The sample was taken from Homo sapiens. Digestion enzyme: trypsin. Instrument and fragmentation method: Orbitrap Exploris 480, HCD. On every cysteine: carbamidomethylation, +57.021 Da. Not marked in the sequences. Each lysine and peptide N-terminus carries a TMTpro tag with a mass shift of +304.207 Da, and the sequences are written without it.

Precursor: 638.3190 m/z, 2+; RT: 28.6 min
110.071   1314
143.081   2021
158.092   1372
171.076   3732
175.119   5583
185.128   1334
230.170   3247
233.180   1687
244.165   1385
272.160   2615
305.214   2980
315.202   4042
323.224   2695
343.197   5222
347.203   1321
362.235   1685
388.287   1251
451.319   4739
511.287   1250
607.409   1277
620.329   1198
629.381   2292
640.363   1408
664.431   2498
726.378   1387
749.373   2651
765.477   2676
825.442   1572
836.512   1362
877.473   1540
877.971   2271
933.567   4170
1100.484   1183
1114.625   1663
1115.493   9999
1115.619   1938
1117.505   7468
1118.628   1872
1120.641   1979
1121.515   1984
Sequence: YTACETAR
Estimated confidence: 90%
Calculated mass: 1274.6250 Da; Matched intensity: 12%; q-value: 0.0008; Species: Homo sapiens; Residues whose order the peaks leave open: Y1-A3, C4-E5, T6-A7
Marked peaks: 158.092 -> y1-NH3 | 175.119 -> y1 | 305.214 -> whole tag | 347.203 -> y3 | 640.363 -> b3